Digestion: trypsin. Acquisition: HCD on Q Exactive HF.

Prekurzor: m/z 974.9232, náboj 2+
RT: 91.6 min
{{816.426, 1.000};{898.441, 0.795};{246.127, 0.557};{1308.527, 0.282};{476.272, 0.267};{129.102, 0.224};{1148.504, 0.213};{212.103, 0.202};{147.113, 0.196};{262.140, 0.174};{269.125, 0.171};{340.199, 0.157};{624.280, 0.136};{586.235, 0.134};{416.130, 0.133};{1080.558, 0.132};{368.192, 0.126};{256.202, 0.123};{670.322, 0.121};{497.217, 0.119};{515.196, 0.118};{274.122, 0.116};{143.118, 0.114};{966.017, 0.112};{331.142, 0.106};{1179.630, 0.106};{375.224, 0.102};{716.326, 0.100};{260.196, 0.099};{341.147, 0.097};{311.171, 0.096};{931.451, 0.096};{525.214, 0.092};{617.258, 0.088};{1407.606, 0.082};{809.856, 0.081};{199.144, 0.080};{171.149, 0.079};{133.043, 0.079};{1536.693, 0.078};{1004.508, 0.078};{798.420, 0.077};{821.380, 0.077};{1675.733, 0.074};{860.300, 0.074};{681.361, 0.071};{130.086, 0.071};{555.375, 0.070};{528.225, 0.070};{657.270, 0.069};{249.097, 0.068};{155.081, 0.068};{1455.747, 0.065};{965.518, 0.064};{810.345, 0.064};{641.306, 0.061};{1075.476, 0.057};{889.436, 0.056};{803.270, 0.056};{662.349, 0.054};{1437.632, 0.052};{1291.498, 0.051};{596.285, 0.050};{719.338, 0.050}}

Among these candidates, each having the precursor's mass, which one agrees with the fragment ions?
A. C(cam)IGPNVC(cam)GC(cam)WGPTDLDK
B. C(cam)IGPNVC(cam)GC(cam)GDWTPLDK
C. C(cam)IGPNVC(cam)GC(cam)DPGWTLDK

C(cam)IGPNVC(cam)GC(cam)DPGWTLDK, labeled C. b and y ions matched: 12 for A, 12 for B and 15 for C.

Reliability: firm, 99%
Explained peaks: 129.102 y1-H2O+; 130.086 y1-NH3+; 133.043 a1+; 147.113 y1+; 155.081 int. GP; 212.103 int. PN; 246.127 a2+; 262.140 y2+; 269.125 int. GPN; 274.122 b2+; 311.171 int. PNV; 331.142 b3+; 368.192 int. GPNV; 375.224 y3+; 476.272 y4+; 525.214 b5-NH3+; 528.225 int. PNVC(cam)G; 624.280 b6-NH3+; 641.306 b6+; 662.349 y5+; 670.322 int. PGWTLD; 798.420 y7-H2O+; 809.856 y14++; 816.426 y7+; 931.451 y8+; 1148.504 y10+; 1291.498 y11-NH3+; 1308.527 y11+; 1407.606 y12+; 1675.733 y15+